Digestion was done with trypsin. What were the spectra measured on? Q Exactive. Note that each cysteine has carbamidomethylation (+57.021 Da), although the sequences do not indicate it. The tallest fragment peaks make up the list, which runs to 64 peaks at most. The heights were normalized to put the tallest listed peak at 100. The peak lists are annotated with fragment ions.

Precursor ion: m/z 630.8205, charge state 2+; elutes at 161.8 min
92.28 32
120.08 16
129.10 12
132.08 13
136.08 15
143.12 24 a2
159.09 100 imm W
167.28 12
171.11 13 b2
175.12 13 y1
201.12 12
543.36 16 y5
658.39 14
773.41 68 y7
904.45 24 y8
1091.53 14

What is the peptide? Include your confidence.
VAWMDDLGVVR
Probability correct: 99%
Not ruled out: none close

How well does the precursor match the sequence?
Theory gives m/z 630.8239; the error is then -5.4 ppm.

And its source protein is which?
Glutamate dehydrogenase (GDH_2, B8C1E2, Thalassiosira pseudonana), residues 136 to 146.